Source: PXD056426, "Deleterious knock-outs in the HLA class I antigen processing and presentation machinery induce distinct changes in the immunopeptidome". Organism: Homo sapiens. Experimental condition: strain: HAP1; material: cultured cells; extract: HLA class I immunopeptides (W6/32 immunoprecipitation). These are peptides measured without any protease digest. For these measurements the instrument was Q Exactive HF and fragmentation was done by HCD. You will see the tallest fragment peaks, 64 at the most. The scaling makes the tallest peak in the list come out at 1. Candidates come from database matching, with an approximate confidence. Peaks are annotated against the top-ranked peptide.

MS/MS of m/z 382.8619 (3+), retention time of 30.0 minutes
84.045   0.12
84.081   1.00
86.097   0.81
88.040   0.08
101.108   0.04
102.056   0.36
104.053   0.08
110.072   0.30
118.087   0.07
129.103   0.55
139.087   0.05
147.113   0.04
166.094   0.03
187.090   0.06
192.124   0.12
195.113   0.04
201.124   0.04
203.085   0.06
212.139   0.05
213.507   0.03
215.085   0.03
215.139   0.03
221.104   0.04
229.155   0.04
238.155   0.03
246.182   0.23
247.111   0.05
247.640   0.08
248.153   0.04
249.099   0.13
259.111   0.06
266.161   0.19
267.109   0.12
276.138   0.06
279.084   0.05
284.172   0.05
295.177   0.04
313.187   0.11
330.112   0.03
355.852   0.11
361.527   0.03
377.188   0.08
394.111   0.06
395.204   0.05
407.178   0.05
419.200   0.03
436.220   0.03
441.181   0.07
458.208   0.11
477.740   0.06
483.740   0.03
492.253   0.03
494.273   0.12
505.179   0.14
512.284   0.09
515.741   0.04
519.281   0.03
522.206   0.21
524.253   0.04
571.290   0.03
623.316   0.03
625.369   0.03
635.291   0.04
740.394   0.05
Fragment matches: 118.087 y1 +V, 246.182 y2 +K, 192.124 y3++ +H, 512.284 y4 +E, 625.369 y5 +L, 313.187 y5++, 740.394 y6 +D, 436.220 y7++ +M, 276.138 b2 +KM(ox), 407.178 b3 +M, 522.206 b4 +D, 635.291 b5 +L, 229.155 y2-NH3, 494.273 y4-H2O, 247.640 y4-H2O++, 212.139 b2-CH4SO, 259.111 b2-NH3, 458.208 b4-CH4SO, 505.179 b4-NH3, 571.290 b5-CH4SO, 101.108 a1, 361.527 p-CH4SO+++, 377.188 p-NH3+++, 249.099 int EH-H2O, 266.161 int HK, 267.109 int EH, 279.084 int M(ox)M, 394.111 int M(ox)MD, 395.204 int EHK, 84.045 E-H2O immonium, 84.081 K-NH3 immonium, 86.097 L/I immonium, 88.040 D immonium, 102.056 E immonium, 104.053 M immonium, 110.072 H immonium
Suggested sequence: KM(ox)MDLEHKV (99%)
PTMs: oxidation on M2; Error: +5.7 ppm; Explained intensity: 75%; Bonds covered: 7 of 8; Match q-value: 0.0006; Protein match: Chromodomain-helicase-DNA-binding protein 7 (CHD7, Q9P2D1); Protein positions: 1122-1130; Protein's organism: Homo sapiens; Measured neutral mass: 1145.564 Da